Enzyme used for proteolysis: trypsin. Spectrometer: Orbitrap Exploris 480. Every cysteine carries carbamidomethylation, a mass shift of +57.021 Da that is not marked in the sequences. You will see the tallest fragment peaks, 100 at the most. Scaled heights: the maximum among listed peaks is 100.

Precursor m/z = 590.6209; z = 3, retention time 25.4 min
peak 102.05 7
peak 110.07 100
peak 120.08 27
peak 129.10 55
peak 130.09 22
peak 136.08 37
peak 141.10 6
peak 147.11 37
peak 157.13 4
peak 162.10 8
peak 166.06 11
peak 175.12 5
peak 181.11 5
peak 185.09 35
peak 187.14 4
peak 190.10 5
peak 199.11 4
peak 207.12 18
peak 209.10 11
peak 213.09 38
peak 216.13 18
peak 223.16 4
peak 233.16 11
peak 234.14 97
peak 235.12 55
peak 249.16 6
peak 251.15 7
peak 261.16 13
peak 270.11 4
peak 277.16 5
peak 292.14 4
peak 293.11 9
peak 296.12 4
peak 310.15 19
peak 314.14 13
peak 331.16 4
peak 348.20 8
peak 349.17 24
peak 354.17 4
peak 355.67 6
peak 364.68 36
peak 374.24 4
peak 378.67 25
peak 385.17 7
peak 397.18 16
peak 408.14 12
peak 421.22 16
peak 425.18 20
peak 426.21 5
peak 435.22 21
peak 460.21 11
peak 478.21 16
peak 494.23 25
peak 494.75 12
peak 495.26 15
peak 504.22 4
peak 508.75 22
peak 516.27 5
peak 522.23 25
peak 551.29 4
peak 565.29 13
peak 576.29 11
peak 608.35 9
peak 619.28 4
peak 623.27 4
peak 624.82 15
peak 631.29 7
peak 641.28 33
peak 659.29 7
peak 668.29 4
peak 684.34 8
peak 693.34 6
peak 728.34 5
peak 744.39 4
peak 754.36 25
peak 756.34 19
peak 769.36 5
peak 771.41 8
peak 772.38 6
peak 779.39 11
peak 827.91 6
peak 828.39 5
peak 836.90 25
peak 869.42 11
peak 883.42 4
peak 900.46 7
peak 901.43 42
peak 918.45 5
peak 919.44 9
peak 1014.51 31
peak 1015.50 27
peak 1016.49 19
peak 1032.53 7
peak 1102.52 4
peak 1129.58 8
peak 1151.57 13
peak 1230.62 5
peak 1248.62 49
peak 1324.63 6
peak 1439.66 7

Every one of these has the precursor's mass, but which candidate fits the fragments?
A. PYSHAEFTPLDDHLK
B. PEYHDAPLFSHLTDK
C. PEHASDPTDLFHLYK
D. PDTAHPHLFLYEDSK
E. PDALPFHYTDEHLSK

D; PDTAHPHLFLYEDSK. The b and y ions that match come to 2 for A, 3 for B, 6 for C, 28 for D and 7 for E.

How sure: 0.99
Fragment ions:
imm H	110.07
y2	234.14
y1-H2O	129.10
int HP	235.12
y10	1248.62
y7	901.43
b2	213.09
imm Y	136.08
y1	147.11
a2	185.09
y5	641.28
y8	1014.51
imm F	120.08
b7 2+	378.67
a5	494.23
y6	754.36
b5	522.23
y14 2+	836.90
y3	349.17
b9 2+	508.75
y1-NH3	130.09
b8 2+	435.22
int DTAH	425.18
b9	1016.49
b7	756.34
int TAH	310.15
int HP-CO	207.12
y2-H2O	216.13
y4	478.21
y10 2+	624.82
y9	1151.57
int LF	261.16
b3	314.14
b10 2+	565.29
int YED	408.14
int LF-CO	233.16
int AH	209.10
y9 2+	576.29
b8	869.42
y13 2+	779.39
y4-H2O	460.21
int PHLFL	608.35
int YE	293.11
int PHL	348.20
b10	1129.58
y11-H2O 2+	684.34
int PHLFLY	771.41
imm E	102.05
b4	385.17
int HL	251.15
int LY-CO	249.16
y11 2+	693.34
a7	728.34
y10-H2O	1230.62
int AH-CO	181.11
y14-NH3 2+	828.39
b8-H2O 2+	426.21
int LY	277.16
b5-H2O	504.22
b3-H2O	296.12
b6	619.28
y7-H2O	883.42
y3-H2O	331.16
int HL-CO	223.16
int LFL	374.24
y5-H2O	623.27
int TAH-H2O	292.14